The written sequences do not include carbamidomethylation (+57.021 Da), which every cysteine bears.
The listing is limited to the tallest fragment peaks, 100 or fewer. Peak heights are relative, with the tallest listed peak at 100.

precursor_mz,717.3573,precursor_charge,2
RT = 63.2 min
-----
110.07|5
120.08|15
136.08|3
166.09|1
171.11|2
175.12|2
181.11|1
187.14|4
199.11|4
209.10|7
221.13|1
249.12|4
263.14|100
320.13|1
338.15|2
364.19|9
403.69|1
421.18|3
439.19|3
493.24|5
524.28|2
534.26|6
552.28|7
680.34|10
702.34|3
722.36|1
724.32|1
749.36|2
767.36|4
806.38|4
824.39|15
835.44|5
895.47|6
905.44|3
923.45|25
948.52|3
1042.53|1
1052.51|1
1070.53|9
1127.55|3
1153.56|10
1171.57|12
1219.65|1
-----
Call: HAETIQSGVFTPF
Estimated confidence: 0.99
Runners-up: nothing close
Theoretical neutral mass: 1432.6987 Da
Explained intensity: 92%
Backbone bonds with an ion: 11 of 12
From protein: Importin N-terminal domain-containing protein (SMACR_04482, A0A8S9A044)
Residues: 804-816
Observed mass: 1432.700 Da
Cleavage: one end was not made by the enzyme
Order not shown by the fragments: H1-A2
Identified fragments: 110.07: immonium H; 120.08: immonium F; 166.09: y1; 171.11: internal-TP-CO; 181.11: a2; 199.11: internal-TP; 209.10: b2; 221.13: internal-FT-CO; 249.12: internal-FT; 263.14: y2; 320.13: b3-H2O; 338.15: b3; 364.19: y3; 403.69: b8-H2O^2; 421.18: b4-H2O; 439.19: b4; 493.24: y4-H2O; 524.28: a5; 534.26: b5-H2O; 552.28: b5; 680.34: b6; 749.36: b7-H2O; 767.36: b7; 806.38: b8-H2O; 824.39: b8; 895.47: a9; 905.44: b9-H2O; 923.45: b9; 1042.53: a10; 1052.51: b10-H2O; 1070.53: b10; 1153.56: b11-H2O; 1171.57: b11

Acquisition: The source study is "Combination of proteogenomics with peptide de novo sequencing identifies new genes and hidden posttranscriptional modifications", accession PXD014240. The sample derives from Sordaria macrospora. Experimental condition: strain: R19027 (wild type); genotype: wild type; genome: PRJNA391581; material: mycelium; time: 7 days; medium: BMM liquid medium; method: trypsin digestion, pH 8. Protein cleavage by trypsin.